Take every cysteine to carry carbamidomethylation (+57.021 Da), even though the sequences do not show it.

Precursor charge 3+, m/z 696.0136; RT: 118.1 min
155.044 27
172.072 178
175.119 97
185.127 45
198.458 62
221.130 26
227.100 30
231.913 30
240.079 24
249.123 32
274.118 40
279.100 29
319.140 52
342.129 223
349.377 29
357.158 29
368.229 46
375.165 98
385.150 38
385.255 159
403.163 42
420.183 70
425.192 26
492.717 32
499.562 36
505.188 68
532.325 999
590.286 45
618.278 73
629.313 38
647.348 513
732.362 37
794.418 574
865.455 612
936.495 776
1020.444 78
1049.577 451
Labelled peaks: 155.044 (b2-NH3), 172.072 (b2), 175.119 (y1), 185.127 (internal LA), 221.130 (internal FT-CO), 227.100 (internal PE), 249.123 (internal FT), 279.100 (internal DY), 319.140 (b3), 342.129 (internal PED), 368.229 (y3-NH3), 385.255 (y3), 403.163 (b4-NH3), 420.183 (b4), 505.188 (internal PEDY), 532.325 (y4), 618.278 (internal PEDYL), 647.348 (y5), 794.418 (y6), 865.455 (y7), 936.495 (y8), 1049.577 (y9)
Leading candidate: GNFTPEDYLLAAFDFPLR [0.99]
Formula: C99H140N22O28
Error: -0.8 ppm
Protein: E3 ubiquitin-protein ligase (SMACR_02955, A0A8S8ZUU7)
Protein positions: 897-914
Taxon: Sordaria macrospora
Observed mass: 2085.019 Da

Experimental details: Derived from Sordaria macrospora. Experimental condition: strain: R19027 (wild type); genotype: wild type; genome: PRJNA391581; material: mycelium; time: 7 days; medium: BMM liquid medium; method: trypsin digestion, pH 8. The digesting enzyme was trypsin.